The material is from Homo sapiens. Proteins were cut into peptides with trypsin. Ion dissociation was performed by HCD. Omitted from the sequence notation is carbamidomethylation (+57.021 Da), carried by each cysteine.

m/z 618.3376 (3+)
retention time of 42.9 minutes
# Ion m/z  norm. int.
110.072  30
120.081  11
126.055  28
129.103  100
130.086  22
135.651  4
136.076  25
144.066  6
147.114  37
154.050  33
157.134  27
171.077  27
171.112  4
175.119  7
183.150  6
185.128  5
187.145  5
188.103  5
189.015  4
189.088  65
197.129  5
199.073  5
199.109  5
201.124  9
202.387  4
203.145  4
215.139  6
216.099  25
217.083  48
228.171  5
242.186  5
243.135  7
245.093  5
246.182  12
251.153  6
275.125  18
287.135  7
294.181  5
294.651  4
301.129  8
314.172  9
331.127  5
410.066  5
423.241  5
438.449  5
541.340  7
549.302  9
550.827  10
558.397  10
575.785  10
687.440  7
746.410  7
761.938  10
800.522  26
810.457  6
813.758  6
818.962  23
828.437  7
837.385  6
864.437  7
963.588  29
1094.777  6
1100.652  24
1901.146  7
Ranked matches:
1. SENTAIHHYLEALKVK, 99%
Mods: none; Error: +3.6 ppm; Share of listed intensity explained: 70%; Source protein: Interferon-induced protein with tetratricopeptide repeats 5 (IFIT5, Q13325); Location: 392-407; Taxon: Homo sapiens; Observed mass: 1851.991 Da; Order not shown by the fragments: S1-E2, T4-H7, A12-K14
Peak identities:
* 110.072 = H immonium
* 129.103 = y1-H2O
* 130.086 = y1-NH3
* 136.076 = Y immonium
* 147.114 = y1
* 157.134 = int. AI-CO
* 185.128 = int. AI
* 188.103 = int. NT-CO
* 189.088 = a2
* 199.073 = b2-H2O
* 215.139 = int. LE-CO
* 216.099 = int. NT
* 217.083 = b2
* 228.171 = y2-H2O
* 242.186 = int. LK
* 243.135 = int. LE
* 246.182 = y2
* 275.125 = int. HH
* 287.135 = int. NTA
* 301.129 = int. HY
* 314.172 = int. LEA
* 331.127 = b3
* 550.827 = y9++
* 558.397 = y5
* 687.440 = y6
* 761.938 = y13++
* 800.522 = y7
* 810.457 = y14-NH3++
* 818.962 = y14++
* 963.588 = y8
* 1100.652 = y9